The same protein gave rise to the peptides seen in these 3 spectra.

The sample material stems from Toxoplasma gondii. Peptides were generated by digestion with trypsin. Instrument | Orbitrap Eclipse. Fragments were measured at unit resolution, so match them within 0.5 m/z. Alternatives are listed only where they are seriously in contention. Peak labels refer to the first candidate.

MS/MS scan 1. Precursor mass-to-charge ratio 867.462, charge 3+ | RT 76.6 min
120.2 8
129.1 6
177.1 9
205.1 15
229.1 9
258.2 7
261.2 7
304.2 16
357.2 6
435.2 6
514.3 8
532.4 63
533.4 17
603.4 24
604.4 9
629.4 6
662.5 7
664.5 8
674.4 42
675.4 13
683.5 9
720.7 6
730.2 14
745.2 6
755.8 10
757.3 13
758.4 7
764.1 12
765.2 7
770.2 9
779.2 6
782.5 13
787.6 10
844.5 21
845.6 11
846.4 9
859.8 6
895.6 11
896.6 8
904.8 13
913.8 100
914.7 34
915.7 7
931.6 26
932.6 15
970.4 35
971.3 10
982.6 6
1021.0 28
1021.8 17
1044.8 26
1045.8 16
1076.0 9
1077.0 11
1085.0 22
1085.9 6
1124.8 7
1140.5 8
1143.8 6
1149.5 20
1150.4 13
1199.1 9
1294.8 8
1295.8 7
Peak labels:
- 261.2: y_3
- 435.2: y_5
- 532.4: y_6
- 603.4: y_7
- 674.4: y_8
- 787.6: y_9
- 844.5: y_10
- 931.6: y_11
- 1044.8: y_12
- 1143.8: y_13
- 764.1: y_16++
- 913.8: y_19++
- 970.4: y_20++
- 1021.0: y_21++
- 1085.0: y_22++
- 1149.5: y_23++
- 205.1: b_2
- 304.2: b_3
- 662.5: b_6
- 779.2: b_14++
- 129.1: y_1-H2O
- 514.3: y_6-H2O
- 177.1: a_2
- 1199.1: b_24++ or y_24++
- 120.2: imm. F
- 604.4: y_7 13C
- 675.4: y_8 13C
- 845.6: y_10 13C
- 932.6: y_11 13C
- 1045.8: y_12 13C
Possible sequences:
* GFVEQTLPSDRNLVLSGIAAPSSGGK (prob. 99%)

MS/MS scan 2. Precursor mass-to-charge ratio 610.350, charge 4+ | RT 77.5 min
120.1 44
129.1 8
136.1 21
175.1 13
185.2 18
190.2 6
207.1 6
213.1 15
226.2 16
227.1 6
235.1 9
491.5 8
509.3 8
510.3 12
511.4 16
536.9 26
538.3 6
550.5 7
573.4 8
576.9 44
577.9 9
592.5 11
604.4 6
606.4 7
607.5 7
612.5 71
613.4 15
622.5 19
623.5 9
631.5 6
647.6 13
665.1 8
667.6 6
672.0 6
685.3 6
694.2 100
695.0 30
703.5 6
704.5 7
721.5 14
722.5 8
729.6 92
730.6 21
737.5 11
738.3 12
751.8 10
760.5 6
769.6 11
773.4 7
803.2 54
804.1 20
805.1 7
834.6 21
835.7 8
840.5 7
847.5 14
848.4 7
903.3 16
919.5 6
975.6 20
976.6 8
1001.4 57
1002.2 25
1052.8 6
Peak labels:
- 175.1: y_1
- 737.5: y_7
- 511.4: y_9++
- 576.9: y_10++
- 612.5: y_11++
- 694.2: y_12++
- 729.6: y_13++
- 803.2: y_14++
- 573.4: y_15+++
- 903.3: y_16++
- 1001.4: y_18++
- 213.1: b_2
- 721.5: b_7
- 834.6: b_8
- 491.5: b_9++
- 1052.8: b_10
- 773.4: b_14++
- 622.5: y_6-H2O
- 703.5: b_7-H2O
- 185.2: a_2
- 120.1: imm. F
- 136.1: imm. Y
- 623.5: y_6-H2O 13C
- 722.5: b_7 13C
- 835.7: b_8 13C
Possible sequences:
* VLPKPVSIFAYAMQRPAPTPVR (prob. 99%)

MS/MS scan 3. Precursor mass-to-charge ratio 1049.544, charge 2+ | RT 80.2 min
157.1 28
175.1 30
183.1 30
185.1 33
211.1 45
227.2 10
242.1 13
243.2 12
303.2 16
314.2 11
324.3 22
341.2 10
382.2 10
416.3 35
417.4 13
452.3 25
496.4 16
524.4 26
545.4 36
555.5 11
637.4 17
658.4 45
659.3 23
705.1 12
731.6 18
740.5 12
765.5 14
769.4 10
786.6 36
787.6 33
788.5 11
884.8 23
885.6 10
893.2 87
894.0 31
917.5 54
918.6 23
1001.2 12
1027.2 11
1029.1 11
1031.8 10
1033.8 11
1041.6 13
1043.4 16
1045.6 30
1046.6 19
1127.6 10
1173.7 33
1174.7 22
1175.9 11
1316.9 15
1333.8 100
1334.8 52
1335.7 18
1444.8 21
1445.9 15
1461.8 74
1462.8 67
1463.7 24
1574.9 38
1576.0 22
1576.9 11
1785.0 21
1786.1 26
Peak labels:
- 175.1: y_1
- 303.2: y_2
- 416.3: y_3
- 545.4: y_4
- 658.4: y_5
- 786.6: y_6
- 917.5: y_7
- 1045.6: y_8
- 1173.7: y_9
- 1333.8: y_10
- 1461.8: y_11
- 731.6: y_11++
- 1574.9: y_12
- 1785.0: y_14
- 893.2: y_14++
- 185.1: b_2
- 314.2: b_3
- 524.4: b_5
- 637.4: b_6
- 765.5: b_7
- 769.4: y_6-NH3
- 1444.8: y_11-NH3
- 496.4: a_5
- 157.1: a_2 or y_1-H2O
- 417.4: y_3 13C
- 659.3: y_5 13C
- 918.6: y_7 13C
- 1046.6: y_8 13C
- 1174.7: y_9 13C
- 1334.8: y_10 13C
- 1445.9: y_11-NH3 13C
- 1462.8: y_11 13C
- 1576.0: y_12 13C
- 1786.1: y_14 13C
Possible sequences:
* ALEPLLQC[+57.0215]QQMQLELQR (prob. 99%)

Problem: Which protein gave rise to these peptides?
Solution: Apicomplexan specific, related protein (TGME49_223790, S8G5H2).

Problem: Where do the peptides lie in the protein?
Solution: GFVEQTLPSDRNLVLSGIAAPSSGGK (475-500), ALEPLLQCQQMQLELQR (720-736), VLPKPVSIFAYAMQRPAPTPVR (846-867).

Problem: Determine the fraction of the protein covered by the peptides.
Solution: Residues covered: 65; residues in the protein: 1003; coverage: 6%.